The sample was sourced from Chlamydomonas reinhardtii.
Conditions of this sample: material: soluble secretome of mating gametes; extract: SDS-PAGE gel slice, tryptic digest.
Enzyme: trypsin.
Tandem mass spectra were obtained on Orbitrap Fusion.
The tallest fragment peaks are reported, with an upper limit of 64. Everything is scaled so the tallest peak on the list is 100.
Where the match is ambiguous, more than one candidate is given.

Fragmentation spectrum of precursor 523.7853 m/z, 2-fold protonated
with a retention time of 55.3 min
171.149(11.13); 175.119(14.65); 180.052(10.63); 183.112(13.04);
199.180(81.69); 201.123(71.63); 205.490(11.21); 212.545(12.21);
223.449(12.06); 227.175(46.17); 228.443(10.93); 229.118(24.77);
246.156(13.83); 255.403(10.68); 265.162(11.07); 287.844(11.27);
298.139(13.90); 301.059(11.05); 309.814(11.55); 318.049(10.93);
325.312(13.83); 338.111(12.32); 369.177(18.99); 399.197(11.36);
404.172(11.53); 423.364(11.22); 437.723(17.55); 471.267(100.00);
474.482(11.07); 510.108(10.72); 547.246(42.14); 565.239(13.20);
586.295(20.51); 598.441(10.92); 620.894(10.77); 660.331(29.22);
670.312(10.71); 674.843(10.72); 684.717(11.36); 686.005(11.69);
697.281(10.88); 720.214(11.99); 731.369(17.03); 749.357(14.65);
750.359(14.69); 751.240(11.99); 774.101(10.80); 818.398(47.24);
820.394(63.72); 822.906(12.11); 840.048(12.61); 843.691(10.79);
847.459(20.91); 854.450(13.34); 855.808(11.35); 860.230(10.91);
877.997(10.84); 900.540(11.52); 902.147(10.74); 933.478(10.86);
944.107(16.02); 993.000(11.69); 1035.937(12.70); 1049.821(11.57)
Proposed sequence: LLAYDPAQR [0.99]
Elemental formula: C47H75N13O14 | Monoisotopic mass: 1045.5556 Da | Precursor error: +0.4 ppm | Intensity explained: 29% | Backbone bonds with an ion: 6 of 8 | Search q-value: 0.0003 | Source protein: Protein kinase domain-containing protein (CHLRE_07g355400v5, A0A2K3DLM8) | Location: 599-607 | Neutral mass: 1045.556 Da | Residues the ladder does not order: P6-Q8
Peak labels: 471.267 -> y4, 199.180 -> a2, 820.394 -> y7, 227.175 -> b2, 586.295 -> y5, 175.119 -> y1, 749.357 -> y6, 933.478 -> y8